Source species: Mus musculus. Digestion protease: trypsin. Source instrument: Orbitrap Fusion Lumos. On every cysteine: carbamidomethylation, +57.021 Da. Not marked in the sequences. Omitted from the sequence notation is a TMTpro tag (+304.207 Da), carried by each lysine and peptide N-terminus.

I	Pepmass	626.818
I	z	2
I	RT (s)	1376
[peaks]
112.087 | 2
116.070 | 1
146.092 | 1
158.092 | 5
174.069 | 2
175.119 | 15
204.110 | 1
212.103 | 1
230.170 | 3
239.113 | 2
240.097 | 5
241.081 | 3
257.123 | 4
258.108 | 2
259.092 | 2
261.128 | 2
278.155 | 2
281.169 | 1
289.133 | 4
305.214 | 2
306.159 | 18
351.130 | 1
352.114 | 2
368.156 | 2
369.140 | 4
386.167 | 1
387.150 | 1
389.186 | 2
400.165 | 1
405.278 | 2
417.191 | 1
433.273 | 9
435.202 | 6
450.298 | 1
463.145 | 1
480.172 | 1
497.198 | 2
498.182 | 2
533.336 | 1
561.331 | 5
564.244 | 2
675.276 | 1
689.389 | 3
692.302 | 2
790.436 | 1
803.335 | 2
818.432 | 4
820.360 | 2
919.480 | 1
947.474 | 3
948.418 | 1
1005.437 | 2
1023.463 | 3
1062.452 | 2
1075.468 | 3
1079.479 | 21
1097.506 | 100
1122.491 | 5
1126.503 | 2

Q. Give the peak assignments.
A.
ion	m/z
imm(R-NH3)	112.087
y1-NH3	158.092
y1	175.119
y2-NH3	289.133
intact tag	305.214
y2	306.159
int QQE-H2O	368.156
int QEE-H2O	369.140
int QQE	386.167
int QEE	387.150
a1	405.278
y3-H2O	417.191
b1	433.273
y3	435.202
a2	533.336
b2	561.331
y4	564.244
y5-NH3	675.276
b3	689.389
y5	692.302
a4	790.436
y6-NH3	803.335
b4	818.432
y6	820.360
a5	919.480
b5	947.474

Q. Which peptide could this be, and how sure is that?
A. QQQEEMR
Conf.: 99%
Not ruled out: none